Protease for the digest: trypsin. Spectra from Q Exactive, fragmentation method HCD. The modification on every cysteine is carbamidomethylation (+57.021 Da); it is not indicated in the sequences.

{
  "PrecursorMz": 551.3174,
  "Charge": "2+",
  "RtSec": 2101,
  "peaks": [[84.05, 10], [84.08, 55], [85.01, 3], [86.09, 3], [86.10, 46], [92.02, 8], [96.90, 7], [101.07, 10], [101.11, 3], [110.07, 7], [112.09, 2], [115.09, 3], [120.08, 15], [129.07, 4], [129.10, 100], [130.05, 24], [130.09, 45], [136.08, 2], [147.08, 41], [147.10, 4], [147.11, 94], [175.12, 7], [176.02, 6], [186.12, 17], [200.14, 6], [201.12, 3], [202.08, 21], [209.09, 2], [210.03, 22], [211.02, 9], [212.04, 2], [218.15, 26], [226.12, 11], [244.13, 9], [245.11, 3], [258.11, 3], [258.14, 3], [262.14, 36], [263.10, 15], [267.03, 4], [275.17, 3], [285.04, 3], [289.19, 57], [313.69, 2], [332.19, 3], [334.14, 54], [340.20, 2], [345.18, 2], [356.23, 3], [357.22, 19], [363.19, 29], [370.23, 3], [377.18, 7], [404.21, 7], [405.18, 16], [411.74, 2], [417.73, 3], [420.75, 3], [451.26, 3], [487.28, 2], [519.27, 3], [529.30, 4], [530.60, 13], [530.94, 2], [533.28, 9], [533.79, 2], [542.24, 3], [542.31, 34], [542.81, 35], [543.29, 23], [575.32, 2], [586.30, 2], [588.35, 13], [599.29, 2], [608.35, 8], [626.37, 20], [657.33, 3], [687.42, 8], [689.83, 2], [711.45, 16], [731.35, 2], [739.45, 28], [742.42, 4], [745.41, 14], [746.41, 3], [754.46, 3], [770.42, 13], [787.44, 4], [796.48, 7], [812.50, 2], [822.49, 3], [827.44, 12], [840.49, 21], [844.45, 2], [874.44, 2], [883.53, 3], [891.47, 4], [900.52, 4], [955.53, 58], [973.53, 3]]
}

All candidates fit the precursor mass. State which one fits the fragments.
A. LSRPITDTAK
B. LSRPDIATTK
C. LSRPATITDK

Choose C, LSRPATITDK.

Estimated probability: 0.99
Annotated peaks:
84.08 imm. K-NH3
86.10 imm. L/I
101.11 imm. K
112.09 imm. R-NH3
129.10 y1-H2O
130.09 y1-NH3
147.11 y1
201.12 b2
244.13 y2-H2O
245.11 y2-NH3
262.14 y2
313.69 b6++
340.20 b3-NH3
345.18 y3-H2O
357.22 b3
363.19 y3
370.23 b7++
411.74 b8-H2O++
420.75 b8++
451.26 y8++
542.31 p-H2O++
542.81 p-NH3++
608.35 b6-H2O
626.37 b6
711.45 a7
739.45 b7
745.41 y7
812.50 a8
822.49 b8-H2O
840.49 b8
955.53 b9
Apparently also in the isolation window: SNLDRALGKQ/2 at m/z 551.31, with y1 147.08, b2 202.08, y2 275.17, y3 332.19, b5 586.30, b6 657.33, b7 770.42, y7 787.44, b8 827.44